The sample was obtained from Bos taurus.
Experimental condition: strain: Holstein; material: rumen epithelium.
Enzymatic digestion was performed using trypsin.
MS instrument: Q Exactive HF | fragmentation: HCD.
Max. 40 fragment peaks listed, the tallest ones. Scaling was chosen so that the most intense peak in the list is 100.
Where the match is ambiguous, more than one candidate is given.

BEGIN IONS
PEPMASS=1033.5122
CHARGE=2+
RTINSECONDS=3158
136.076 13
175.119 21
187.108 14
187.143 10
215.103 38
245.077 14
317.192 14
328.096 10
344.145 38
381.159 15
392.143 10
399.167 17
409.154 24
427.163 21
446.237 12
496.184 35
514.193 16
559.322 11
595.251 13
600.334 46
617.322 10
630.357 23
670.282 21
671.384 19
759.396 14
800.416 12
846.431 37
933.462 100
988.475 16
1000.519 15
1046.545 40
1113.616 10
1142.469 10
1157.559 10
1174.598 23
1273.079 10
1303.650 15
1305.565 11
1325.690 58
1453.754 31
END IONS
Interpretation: C(pyrocam)PSVSVGAPDLSLEAPEGGIK (more likely than not)
Identified fragments:
ion	m/z
b3	328.096
a4	399.167
b4-H2O	409.154
b4	427.163
b5-H2O	496.184
b5	514.193
b6-H2O	595.251
y6	600.334
b7	670.282
y8	800.416
y10	1000.519
y11	1113.616
y13	1325.690
y15	1453.754